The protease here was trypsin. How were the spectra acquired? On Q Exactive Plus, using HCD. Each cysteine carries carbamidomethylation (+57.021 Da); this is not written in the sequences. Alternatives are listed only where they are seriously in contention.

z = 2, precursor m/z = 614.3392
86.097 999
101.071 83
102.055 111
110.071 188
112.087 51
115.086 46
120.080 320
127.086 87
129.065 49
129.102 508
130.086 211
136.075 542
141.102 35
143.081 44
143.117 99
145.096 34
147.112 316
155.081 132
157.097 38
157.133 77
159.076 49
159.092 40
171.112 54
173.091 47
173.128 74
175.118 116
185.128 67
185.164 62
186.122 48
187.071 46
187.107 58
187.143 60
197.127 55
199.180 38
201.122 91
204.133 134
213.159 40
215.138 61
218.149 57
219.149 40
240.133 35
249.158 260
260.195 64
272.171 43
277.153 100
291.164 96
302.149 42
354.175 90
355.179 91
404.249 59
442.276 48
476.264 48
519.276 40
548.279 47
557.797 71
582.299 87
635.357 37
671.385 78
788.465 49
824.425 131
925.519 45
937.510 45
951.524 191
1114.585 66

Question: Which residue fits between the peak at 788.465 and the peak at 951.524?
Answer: Gap of 163.059 observed, consistent with residue mass 163.063 for tyrosine (Y).

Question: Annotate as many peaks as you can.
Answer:
y1: 147.112
y2: 204.133
y3: 291.164
y4: 404.249
y5: 519.276
y7: 788.465
y8: 951.524
y8++: 476.264
y9: 1114.585
y9++: 557.797
b2: 277.153
b6: 824.425
b7: 937.510
y1-H2O: 129.102
y1-NH3: 130.086
y2-H2O: 186.122
y2-NH3: 187.107
a2: 249.158
internal LS-CO: 173.128
internal LS: 201.122
internal YLRN[+0.9840]: 548.279
L/I immonium: 86.097
R-NH3 immonium: 112.087
Y immonium: 136.075

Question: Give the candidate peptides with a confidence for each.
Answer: LYYLRN[+0.9840]LSGK (0.99)

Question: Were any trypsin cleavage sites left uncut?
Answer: The peptide has 1, after R5.

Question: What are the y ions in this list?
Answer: y1, y2, y3, y4, y5, y7, y8 and y9.